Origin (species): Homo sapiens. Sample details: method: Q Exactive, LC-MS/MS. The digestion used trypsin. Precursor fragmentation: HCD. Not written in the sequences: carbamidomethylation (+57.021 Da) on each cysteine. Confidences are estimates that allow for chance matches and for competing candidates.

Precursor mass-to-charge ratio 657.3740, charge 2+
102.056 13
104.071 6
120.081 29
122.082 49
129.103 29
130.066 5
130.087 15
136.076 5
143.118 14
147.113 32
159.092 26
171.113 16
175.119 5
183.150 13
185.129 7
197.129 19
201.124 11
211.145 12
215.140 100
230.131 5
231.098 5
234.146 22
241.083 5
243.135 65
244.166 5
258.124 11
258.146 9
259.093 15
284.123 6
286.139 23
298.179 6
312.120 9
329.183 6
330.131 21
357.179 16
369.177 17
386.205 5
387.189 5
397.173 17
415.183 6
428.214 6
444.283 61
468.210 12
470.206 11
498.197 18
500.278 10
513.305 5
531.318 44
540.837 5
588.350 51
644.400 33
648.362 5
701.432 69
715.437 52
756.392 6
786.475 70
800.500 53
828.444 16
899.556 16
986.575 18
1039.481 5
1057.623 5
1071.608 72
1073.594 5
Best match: LEN[+0.9840]GLAALSPLSK, 99%
Modifications: deamidation on N3
Elemental formula: C58H100N14O20
Intensity explained: 58%
Bonds covered: 9 of 12
Source protein: Rho guanine nucleotide exchange factor 40 (ARHGEF40, Q8TER5)
Organism: Homo sapiens
Order taken from the database: L1-E2, N3-G4, P10-L11
What each peak is:
ion	m/z
y1	147.113
y2	234.146
y4	444.283
y5	531.318
y6	644.400
y7	715.437
y8	786.475
y9	899.556
y11	1071.608
b2	243.135
b4	415.183
y1-H2O	129.103
y1-NH3	130.087
y5-H2O	513.305
b4-H2O	397.173
a2	215.140
a4	387.189
precursor-H2O++	648.362
int GL-CO	143.118
int GL	171.113
int PL-CO	183.150
int LA	185.129
int LS	201.124
int PL	211.145
int N[+0.9840]GL	286.139
int LSP	298.179
int N[+0.9840]GLA	357.179
imm. E	102.056